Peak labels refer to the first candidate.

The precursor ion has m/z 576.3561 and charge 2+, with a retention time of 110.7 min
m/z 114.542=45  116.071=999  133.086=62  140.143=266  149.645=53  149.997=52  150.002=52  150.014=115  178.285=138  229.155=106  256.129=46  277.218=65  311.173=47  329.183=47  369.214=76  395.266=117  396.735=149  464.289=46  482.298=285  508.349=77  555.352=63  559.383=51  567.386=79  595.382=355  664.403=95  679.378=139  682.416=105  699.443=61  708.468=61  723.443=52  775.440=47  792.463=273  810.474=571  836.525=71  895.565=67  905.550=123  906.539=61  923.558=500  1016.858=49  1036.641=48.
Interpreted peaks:
116.071: y1
810.474: b8
923.558: b9
595.382: b6
482.298: b5
792.463: b8-H2O
905.550: b9-H2O
395.266: internal-PALL
229.155: y2
682.416: b7
664.403: b7-H2O
567.386: a6
508.349: internal-PALLL
369.214: b4
895.565: a9
906.539: b9-NH3
1036.641: b10
311.173: internal-LSQ-H2O
329.183: internal-LSQ
256.129: b3
464.289: b5-H2O
Top hit: SPALLLSQLLP (secure, 99%)
Modified residues: none | Chemical formula: C54H94N12O15 | Monoisotopic mass: 1150.6962 Da | Mass error: +1.3 ppm | Share of listed intensity explained: 72% | Cleavages seen: 8 of 10 | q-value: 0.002 | Organism: Homo sapiens | Neutral mass: 1150.698 Da | Order taken from the database: S1-A3

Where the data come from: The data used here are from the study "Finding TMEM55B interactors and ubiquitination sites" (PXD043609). Source organism: Homo sapiens. Experimental condition: strain: U2OS; material: cells; genotype: overexpression of TMEM55B-GFP; extract: GFP immunoprecipitation, gel bands. The protease used was trypsin. Fragmentation by HCD; spectra measured on Orbitrap Fusion Lumos.